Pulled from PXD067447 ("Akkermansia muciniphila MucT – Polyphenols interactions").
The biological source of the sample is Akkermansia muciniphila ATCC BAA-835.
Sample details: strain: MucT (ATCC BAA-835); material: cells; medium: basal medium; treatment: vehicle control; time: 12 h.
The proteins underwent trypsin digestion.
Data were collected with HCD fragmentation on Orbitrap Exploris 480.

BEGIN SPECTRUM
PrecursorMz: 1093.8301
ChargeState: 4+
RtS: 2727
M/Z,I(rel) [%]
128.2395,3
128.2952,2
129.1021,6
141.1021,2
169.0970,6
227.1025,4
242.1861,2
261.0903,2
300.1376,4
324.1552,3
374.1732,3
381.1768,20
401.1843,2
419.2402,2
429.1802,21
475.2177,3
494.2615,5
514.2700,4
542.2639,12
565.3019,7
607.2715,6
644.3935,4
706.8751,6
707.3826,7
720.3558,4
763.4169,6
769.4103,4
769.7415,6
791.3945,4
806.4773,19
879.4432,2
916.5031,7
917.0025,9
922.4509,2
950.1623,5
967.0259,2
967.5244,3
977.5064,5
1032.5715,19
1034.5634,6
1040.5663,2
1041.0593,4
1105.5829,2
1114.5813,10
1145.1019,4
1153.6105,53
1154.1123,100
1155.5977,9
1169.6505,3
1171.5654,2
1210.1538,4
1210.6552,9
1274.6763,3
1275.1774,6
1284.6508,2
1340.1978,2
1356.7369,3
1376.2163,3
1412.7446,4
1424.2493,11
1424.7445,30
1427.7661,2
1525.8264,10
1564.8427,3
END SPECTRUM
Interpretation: KLPPEAAVPEPPADIPAMEIPEFTPAVHAGLWENLPKPFR 90%
Mods: none
Chemical formula: C205H311N49O55S
Matched intensity: 84%
Bonds covered: 17 of 39
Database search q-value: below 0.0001
Taxon: Akkermansia muciniphila
Measured neutral mass: 4371.291 Da
What each peak is:
419.2402  y3
644.3935  y5
1356.7369  y11
1427.7661  y12
1564.8427  y13
916.5031  y16^2
967.0259  y17^2
1040.5663  y18^2
1153.6105  y20^2
769.4103  y20^3
1210.1538  y21^2
1274.6763  y22^2
1340.1978  y23^2
1424.2493  y25^2
242.1861  b2
806.4773  b8
1032.5715  b10
1412.7446  b14
706.8751  b14^2
1525.8264  b15
763.4169  b15^2
977.5064  b19^2
1145.1019  y20-17^2
300.1376  internal PAM
324.1552  internal PPE
374.1732  internal MEI
381.1768  internal PPAD
429.1802  internal PAME
475.2177  internal PEFT
494.2615  internal PPADI
542.2639  internal PAMEI
565.3019  internal PPEAAV
607.2715  internal PEPPAD
707.3826  b14^2 M+1
769.7415  y20^3 M+1
917.0025  y16^2 M+1
967.5244  y17^2 M+1
1041.0593  y18^2 M+1
1154.1123  y20^2 M+1
1210.6552  y21^2 M+1
1275.1774  y22^2 M+1
1424.7445  y25^2 M+1